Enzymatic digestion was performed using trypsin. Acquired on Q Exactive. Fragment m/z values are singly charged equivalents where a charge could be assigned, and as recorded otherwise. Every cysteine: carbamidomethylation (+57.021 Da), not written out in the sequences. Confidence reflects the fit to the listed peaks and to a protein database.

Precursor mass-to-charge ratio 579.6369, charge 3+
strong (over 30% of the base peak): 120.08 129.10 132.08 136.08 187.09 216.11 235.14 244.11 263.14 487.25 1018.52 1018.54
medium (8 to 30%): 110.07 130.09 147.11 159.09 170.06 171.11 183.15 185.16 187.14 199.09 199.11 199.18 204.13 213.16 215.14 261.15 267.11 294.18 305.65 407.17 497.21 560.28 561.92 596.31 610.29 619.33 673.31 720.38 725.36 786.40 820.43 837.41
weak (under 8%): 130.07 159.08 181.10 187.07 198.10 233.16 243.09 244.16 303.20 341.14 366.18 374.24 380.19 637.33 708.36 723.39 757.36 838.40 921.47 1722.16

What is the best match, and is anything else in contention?
1. LPFDHLFFTGSTAVGK (confidence 0.98)

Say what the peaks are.
110.07 Imm-H; 120.08 Imm-F; 129.10 y1-H2O; 130.09 y1-NH3; 147.11 y1; 183.15 a2; 204.13 y2; 303.20 y3; 305.65 b5^2; 374.24 y4; 610.29 b5; 619.33 y7; 720.38 y8; 723.39 b6

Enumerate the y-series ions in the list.
y1, y2, y3, y4, y7 and y8.

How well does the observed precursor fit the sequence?
The mass error is -2.6 ppm, as the calculated m/z is 579.6384.